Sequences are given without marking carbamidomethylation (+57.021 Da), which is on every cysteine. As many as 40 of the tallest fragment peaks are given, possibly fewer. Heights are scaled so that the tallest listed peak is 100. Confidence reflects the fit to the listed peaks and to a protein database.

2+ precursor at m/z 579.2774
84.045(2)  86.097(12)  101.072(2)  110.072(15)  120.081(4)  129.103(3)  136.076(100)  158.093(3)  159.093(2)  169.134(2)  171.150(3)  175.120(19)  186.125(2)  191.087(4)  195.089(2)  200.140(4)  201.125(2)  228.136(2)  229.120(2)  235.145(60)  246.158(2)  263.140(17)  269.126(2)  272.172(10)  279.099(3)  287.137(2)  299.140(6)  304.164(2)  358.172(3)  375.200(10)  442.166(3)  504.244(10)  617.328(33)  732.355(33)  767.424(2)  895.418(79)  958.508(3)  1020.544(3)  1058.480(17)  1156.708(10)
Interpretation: VYYDLEAER
P(correct): 0.99
Lower-ranked matches: none
Modified residues: none; Molecular formula: C52H76N12O18; Theoretical neutral mass: 1156.5401 Da; Intensity explained: 83%; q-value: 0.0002; Protein match: Multifunctional 2-oxoglutarate metabolism enzyme (kgd, A0ABY3YYC2); Protein's organism: Streptomyces rimosus; Neutral mass: 1156.540 Da; Residues whose order the peaks leave open: none
Peak labels: 175.120: y1; 304.164: y2; 375.200: y3; 504.244: y4; 617.328: y5; 732.355: y6; 895.418: y7; 1058.480: y8; 263.140: b2; 158.093: y1-NH3; 287.137: y2-NH3; 358.172: y3-NH3; 235.145: a2; 201.125: internal DL-CO; 229.120: internal DL; 279.099: internal YD; 442.166: internal YYD; 84.045: Imm-E-H2O; 86.097: Imm-L/I; 136.076: Imm-Y

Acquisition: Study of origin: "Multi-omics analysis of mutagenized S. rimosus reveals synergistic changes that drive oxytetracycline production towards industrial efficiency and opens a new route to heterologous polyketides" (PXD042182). Taxonomy: Streptomyces rimosus subsp. rimosus. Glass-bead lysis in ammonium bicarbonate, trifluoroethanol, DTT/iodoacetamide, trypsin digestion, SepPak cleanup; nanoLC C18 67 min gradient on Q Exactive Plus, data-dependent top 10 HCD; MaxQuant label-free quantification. Protease used: trypsin. These are deconvoluted peaks, so an ion of higher charge, the precursor included, can appear at its 1+ m/z.